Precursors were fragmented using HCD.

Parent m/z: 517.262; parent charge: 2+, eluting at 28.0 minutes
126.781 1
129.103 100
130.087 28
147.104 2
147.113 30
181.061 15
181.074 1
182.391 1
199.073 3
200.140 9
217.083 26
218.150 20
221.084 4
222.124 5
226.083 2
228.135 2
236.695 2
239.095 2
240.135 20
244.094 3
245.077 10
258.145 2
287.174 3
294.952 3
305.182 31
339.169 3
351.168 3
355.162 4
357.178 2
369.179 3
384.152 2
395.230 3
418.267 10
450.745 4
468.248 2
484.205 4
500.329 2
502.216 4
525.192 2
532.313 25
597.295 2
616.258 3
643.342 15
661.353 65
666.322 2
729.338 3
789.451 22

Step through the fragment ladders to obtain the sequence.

The 2+ precursor at m/z 517.262 corresponds to a neutral mass of 1032.509 Da.

The y ladder begins at 19.018 (water plus a proton) and is read from the C-terminus:
y1 147.113: +128.095 = K
y2 218.150: +71.037 = A
y3 305.182: +87.032 = S
y4 418.267: +113.085 = L/I
y5 532.313: +114.046 = N
y6 661.353: +129.040 = E
y7 789.451: +128.098 = K
The gap from the last y ion to the whole peptide (MH+) is 244.07, which corresponds to a gap that could be D + E

Reading from the N-terminal end, the b series starts at a proton (1.007):
b2 245.077: +244.070 = a gap that could be D + E, or M(+15.99) + P
b4 502.216: +257.139 = a gap that could be E + K, or R + T
b5 616.258: +114.042 = N
b6 729.338: +113.080 = L/I
From: last b ion; to: whole peptide (MH+ - H2O); difference: 286.17 = an unassigned stretch

Reading, N- to C-terminus: [244.070 Da]KENLSAK (unresolved stretches are given as masses). L stands for leucine or isoleucine, which have the same mass.

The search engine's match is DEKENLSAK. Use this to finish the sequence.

DE accounts for the 244.070 gap (calc. 244.070).
Its calculated mass is 1032.509 Da, and the precursor gives 1032.509.

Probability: 99%
Annotation:
| m/z | ion |
|---|---|
| 129.103 | y1-H2O+ |
| 130.087 | y1-NH3+ |
| 147.113 | y1+ |
| 200.140 | y2-H2O+ |
| 217.083 | a2+ |
| 218.150 | y2+ |
| 226.083 | int. EN-H2O |
| 228.135 | int. NL |
| 244.094 | int. EN |
| 245.077 | b2+ |
| 258.145 | y5-NH3++ |
| 287.174 | y3-H2O+ |
| 305.182 | y3+ |
| 339.169 | int. ENL-H2O |
| 355.162 | b3-H2O+ |
| 357.178 | int. ENL |
| 395.230 | y7++ |
| 418.267 | y4+ |
| 450.745 | y8-H2O++ |
| 484.205 | b4-H2O+ |
| 502.216 | b4+ |
| 532.313 | y5+ |
| 616.258 | b5+ |
| 643.342 | y6-H2O+ |
| 661.353 | y6+ |
| 729.338 | b6+ |
| 789.451 | y7+ |